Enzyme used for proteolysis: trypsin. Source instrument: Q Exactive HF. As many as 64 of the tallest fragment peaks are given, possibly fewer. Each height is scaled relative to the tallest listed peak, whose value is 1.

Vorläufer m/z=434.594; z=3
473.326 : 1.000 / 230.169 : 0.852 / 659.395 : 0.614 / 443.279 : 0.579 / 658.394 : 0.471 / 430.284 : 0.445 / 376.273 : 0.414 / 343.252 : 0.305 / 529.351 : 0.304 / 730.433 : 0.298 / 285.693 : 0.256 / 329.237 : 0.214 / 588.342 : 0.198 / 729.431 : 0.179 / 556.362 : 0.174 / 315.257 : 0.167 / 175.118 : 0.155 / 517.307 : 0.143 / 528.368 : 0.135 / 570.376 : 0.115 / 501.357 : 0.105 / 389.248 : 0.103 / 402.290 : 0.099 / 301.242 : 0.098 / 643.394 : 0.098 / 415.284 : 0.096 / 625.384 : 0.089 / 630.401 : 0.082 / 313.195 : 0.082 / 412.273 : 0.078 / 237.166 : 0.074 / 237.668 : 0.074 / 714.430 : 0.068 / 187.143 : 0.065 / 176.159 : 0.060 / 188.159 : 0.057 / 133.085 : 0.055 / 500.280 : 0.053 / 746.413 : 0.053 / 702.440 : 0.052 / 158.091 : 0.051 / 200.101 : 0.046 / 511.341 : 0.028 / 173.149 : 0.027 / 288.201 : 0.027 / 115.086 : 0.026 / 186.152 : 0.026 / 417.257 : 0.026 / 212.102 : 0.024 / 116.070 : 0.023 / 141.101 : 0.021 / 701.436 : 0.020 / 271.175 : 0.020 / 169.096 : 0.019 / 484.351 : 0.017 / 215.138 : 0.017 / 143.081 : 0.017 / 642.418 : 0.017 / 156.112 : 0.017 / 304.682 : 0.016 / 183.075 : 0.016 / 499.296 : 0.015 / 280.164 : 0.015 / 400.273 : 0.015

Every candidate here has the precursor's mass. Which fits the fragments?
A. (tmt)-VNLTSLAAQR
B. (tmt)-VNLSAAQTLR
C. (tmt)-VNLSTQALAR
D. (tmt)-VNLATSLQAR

Pick B, (tmt)-VNLSAAQTLR.

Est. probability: 99%
Fragment matches:
175.118,y(1)
288.201,y(2)
389.248,y(3)
517.307,y(4)
588.342,y(5)
746.413,y(7)
329.237,b(1)
443.279,b(2)
556.362,b(3)
643.394,b(4)
714.430,b(5)
158.091,y(1)-NH3
271.175,y(2)-NH3
499.296,y(4)-H2O
500.280,y(4)-NH3
625.384,b(4)-H2O
301.242,a(1)
415.284,a(2)
528.368,a(3)
230.169,cleaved tag